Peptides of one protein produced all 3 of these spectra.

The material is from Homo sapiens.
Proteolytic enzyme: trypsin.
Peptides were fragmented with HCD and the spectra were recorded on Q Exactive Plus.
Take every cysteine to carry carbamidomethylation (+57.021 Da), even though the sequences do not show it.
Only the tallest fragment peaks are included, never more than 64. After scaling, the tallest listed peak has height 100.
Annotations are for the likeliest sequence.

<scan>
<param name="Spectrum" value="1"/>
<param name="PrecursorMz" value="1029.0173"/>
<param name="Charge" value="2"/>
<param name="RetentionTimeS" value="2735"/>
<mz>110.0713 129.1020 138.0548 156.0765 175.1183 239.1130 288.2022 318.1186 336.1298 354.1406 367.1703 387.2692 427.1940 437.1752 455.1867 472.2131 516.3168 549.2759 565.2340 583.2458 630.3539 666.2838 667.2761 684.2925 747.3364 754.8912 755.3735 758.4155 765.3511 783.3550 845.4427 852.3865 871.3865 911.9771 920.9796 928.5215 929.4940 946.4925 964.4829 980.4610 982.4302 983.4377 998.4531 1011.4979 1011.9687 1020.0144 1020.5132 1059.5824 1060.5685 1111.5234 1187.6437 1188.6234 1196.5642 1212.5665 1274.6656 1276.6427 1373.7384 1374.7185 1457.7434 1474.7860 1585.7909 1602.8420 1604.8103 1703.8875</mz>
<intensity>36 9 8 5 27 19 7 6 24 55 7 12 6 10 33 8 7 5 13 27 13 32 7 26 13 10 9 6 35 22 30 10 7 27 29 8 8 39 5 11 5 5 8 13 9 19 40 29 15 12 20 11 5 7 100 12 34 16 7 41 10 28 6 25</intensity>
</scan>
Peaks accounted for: 110.0713 immonium H; 175.1183 y1; 239.1130 int(HT); 288.2022 y2; 336.1298 b3-18; 354.1406 b3; 367.1703 int(HTQ); 387.2692 y3; 427.1940 a4; 437.1752 b4-18; 455.1867 b4; 516.3168 y4; 565.2340 b5-18; 583.2458 b5; 630.3539 y5; 666.2838 b6-18; 667.2761 b6-17; 684.2925 b6; 758.4155 y6; 765.3511 b7-18; 783.3550 b7; 845.4427 y7; 852.3865 b8-18; 911.9771 y16-18^2; 920.9796 y16^2; 946.4925 y8; 998.4531 b9; 1020.0144 parent-18^2; 1020.5132 parent-17^2; 1059.5824 y9; 1111.5234 b10; 1187.6437 y10; 1212.5665 b11; 1274.6656 y11; 1373.7384 y12; 1457.7434 y13-17; 1474.7860 y13; 1585.7909 y14-17; 1602.8420 y14; 1703.8875 y15
Interpretation: SEHTQTVSQLTSQNEVLR
Est. probability: 0.99
Also possible: none

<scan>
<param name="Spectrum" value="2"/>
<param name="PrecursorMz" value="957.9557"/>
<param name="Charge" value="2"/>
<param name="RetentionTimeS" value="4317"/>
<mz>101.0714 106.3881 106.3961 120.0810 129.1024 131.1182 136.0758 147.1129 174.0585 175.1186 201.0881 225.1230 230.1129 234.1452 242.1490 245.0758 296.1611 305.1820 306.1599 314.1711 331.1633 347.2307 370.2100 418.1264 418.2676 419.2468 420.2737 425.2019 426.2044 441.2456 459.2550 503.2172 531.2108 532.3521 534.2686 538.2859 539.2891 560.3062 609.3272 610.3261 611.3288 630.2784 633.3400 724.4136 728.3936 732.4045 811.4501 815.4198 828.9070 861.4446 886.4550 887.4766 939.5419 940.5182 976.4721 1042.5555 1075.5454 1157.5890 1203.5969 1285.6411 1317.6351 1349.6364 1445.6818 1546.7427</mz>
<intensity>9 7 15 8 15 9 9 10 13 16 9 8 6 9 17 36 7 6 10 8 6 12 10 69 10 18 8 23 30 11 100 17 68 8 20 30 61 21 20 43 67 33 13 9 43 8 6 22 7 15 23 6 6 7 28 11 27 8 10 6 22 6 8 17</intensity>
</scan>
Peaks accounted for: 101.0714 immonium Q; 129.1024 y1-18; 147.1129 y1; 174.0585 b1; 305.1820 y3; 418.1264 b3; 441.2456 y5-18; 459.2550 y5; 503.2172 a4; 531.2108 b4; 560.3062 y6; 630.2784 b5; 728.3936 y8; 815.4198 y9; 886.4550 y10; 1042.5555 y12; 1157.5890 y13; 1285.6411 y14
Interpretation: [Acetyl]-MEDLVQDGVASPATPGTGK
Est. probability: 0.99
Also possible: none
Likely also present: LQQTQNQVDEVVDIMR (2+), giving 175.1186 y1; 242.1490 b2; 306.1599 y2; 370.2100 b3; 419.2468 y3; 534.2686 y4; 633.3400 y5; 732.4045 y6; 861.4446 y7; 976.4721 y8; 1075.5454 y9; 1203.5969 y10; 1546.7427 y13

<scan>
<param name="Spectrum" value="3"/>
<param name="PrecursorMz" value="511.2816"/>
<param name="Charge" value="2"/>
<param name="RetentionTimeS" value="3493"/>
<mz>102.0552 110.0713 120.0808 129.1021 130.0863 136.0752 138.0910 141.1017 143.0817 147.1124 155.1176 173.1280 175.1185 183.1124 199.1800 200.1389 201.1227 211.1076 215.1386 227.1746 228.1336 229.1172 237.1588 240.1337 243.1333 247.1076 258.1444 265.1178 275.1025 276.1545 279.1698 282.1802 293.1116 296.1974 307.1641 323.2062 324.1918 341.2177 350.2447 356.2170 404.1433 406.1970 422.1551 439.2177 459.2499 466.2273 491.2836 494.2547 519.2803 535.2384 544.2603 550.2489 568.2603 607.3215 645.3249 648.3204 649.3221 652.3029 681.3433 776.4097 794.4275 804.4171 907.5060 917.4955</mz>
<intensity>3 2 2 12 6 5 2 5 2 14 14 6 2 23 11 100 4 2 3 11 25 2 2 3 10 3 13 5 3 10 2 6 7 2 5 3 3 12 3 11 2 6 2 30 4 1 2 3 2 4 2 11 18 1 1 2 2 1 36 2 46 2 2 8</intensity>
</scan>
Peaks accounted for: 102.0552 immonium E; 129.1021 y1-18; 130.0863 y1-17; 136.0752 immonium Y; 147.1124 y1; 199.1800 int(LL-28); 200.1389 a2; 211.1076 b2-17; 215.1386 int(LE-28); 227.1746 int(LL); 228.1336 b2; 243.1333 int(LE); 258.1444 y2-18; 265.1178 int(EY-28); 275.1025 int(EY-18); 276.1545 y2; 293.1116 int(EY); 323.2062 b3-18; 324.1918 b3-17; 341.2177 b3; 356.2170 int(LLE); 404.1433 int(EYE-18); 406.1970 int(LEY); 422.1551 int(EYE); 439.2177 y3; 519.2803 int(LLEY); 535.2384 int(LEYE); 550.2489 y4-18; 568.2603 y4; 681.3433 y5; 776.4097 y6-18; 794.4275 y6; 907.5060 y7
Interpretation: NLLLEYEK
Est. probability: 0.99
Also possible: none

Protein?
GRIP and coiled-coil domain-containing protein 2 (GCC2, Q8IWJ2).